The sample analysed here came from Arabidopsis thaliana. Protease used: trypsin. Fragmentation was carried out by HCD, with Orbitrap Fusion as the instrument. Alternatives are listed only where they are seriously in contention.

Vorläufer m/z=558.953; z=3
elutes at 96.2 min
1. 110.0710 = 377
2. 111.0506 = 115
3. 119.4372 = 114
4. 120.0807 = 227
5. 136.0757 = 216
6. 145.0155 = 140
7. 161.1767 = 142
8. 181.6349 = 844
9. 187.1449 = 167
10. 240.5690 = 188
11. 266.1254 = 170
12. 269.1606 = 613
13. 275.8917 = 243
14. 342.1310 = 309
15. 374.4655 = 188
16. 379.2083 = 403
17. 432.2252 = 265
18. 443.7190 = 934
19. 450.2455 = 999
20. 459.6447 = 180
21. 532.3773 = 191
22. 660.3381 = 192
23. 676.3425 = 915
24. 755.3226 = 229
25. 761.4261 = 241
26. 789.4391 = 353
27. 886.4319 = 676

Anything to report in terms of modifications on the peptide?
No modification to report.

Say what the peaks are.
b5 450.2455
y7^2+ 443.7190
b7 676.3425
y7 886.4319
y2 269.1606
b4 379.2083
Imm-H 110.0710
internal-PED 342.1310
y3 432.2252
Imm-Y 136.0757
y5 660.3381
b3 266.1254

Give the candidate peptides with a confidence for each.
- AHGLAPEIPEDLYHL, near certain

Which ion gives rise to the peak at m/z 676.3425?
At m/z 676.3425: b7, corresponding to the first 7 residues (AHGLAPE), charge 1+.